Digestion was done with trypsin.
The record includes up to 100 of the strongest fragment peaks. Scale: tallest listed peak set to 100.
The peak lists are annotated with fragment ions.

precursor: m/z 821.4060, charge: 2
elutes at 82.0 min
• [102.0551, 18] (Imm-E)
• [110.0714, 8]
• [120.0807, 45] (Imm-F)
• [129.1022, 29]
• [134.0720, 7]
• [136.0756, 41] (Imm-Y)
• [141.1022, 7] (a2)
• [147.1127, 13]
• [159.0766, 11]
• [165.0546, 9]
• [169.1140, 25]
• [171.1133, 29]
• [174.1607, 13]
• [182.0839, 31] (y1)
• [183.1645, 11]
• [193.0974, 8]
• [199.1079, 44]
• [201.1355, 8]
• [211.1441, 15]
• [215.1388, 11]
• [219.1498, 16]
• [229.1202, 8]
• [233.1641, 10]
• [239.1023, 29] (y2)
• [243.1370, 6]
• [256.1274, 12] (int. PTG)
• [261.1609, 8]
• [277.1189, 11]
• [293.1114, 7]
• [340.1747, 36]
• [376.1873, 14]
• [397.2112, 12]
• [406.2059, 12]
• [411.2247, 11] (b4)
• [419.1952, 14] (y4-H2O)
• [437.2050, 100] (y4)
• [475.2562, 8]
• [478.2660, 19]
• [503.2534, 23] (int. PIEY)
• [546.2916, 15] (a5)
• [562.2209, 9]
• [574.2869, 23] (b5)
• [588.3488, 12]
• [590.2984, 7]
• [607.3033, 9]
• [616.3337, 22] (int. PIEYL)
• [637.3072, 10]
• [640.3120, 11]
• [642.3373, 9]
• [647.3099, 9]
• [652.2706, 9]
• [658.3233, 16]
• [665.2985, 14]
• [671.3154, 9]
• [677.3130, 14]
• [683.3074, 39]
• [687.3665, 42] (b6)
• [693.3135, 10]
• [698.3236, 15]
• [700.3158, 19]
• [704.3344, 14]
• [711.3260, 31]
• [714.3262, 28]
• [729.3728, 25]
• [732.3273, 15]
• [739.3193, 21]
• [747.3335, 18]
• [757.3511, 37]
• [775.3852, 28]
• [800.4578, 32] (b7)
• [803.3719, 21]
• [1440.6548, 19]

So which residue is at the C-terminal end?
Tyrosine, symbol Y.

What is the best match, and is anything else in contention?
APIEYLLFEEPTGY
Confidence in the match: 99%

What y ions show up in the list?
y1, y2 and y4.

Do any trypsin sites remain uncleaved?
Missed sites: 0.

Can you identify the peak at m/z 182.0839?
The ion y1 gives the peak at m/z 182.0839; it corresponds to the last residue (Y), charge 1+.

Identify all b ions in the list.
b4, b5, b6 and b7.